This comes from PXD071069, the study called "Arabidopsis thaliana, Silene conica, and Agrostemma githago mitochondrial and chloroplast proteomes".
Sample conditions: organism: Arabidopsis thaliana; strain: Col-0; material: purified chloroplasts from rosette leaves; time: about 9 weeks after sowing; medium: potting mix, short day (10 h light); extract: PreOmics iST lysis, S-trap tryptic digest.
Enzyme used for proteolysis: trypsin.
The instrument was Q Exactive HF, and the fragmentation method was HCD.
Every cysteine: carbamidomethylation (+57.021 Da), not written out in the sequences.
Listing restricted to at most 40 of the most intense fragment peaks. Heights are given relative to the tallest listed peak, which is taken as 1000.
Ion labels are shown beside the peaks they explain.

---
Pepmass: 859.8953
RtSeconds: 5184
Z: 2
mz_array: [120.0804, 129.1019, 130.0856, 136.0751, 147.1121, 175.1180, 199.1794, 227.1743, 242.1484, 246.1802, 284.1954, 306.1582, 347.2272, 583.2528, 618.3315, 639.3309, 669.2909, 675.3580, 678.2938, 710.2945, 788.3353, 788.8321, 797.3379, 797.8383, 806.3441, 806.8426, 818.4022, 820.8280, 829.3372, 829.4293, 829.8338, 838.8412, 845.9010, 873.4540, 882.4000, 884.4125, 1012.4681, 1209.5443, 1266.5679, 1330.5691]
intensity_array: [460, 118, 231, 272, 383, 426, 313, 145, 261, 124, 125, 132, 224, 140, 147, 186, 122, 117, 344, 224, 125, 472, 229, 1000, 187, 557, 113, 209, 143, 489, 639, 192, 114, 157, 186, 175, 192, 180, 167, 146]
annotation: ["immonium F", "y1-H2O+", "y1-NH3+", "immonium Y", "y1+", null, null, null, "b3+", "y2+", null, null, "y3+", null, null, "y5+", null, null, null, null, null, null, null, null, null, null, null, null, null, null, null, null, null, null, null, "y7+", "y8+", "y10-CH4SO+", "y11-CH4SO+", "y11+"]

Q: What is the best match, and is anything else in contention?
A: AGIFGNM[Oxidation]QNMYETVK - 0.99

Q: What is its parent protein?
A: Nucleoid-associated protein At2g24020, chloroplastic (STIC2, O82230, Arabidopsis thaliana), residues 69 to 83.